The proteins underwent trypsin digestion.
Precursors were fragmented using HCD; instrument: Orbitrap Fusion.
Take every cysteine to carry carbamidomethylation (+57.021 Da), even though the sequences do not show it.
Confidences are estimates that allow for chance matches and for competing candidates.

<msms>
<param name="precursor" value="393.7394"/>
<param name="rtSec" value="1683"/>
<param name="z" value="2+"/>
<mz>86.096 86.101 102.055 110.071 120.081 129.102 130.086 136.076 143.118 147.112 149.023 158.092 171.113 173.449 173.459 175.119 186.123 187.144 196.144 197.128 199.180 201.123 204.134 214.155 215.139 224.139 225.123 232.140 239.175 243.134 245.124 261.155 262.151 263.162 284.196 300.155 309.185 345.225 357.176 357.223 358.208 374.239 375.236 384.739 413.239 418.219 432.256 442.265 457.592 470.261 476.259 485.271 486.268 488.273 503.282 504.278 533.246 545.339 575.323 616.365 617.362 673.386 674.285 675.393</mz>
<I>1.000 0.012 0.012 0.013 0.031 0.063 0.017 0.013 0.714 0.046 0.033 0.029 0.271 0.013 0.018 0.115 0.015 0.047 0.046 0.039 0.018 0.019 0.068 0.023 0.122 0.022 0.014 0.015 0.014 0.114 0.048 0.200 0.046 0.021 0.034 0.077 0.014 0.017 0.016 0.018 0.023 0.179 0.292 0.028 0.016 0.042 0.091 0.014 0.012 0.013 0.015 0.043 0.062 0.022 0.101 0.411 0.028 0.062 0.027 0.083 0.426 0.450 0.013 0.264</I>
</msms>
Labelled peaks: 147.11 is y1 +K, 204.13 is y2 +G, 261.16 is y3 +G, 374.24 is y4 +L, 503.28 is y5 +E, 616.37 is y6 +L, 171.11 is b2 +VA, 284.20 is b3 +L, 413.24 is b4 +E, 129.10 is y1-H2O, 130.09 is y1-NH3, 186.12 is y2-H2O, 485.27 is y5-H2O, 143.12 is a2, 215.14 is internal LE-CO, 225.12 is internal LE-H2O, 243.13 is internal LE, 300.16 is internal ELG, 357.18 is internal ELGG, 86.10 is L/I immonium, 102.06 is E immonium
Rank 1: VALELGGK (prob. 0.99)
Modified residues: none
Elemental formula: C35H63N9O11
Calculated mass: 785.4647 Da
Bond coverage: 6 of 7
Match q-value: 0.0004
Order taken from the database: V1-A2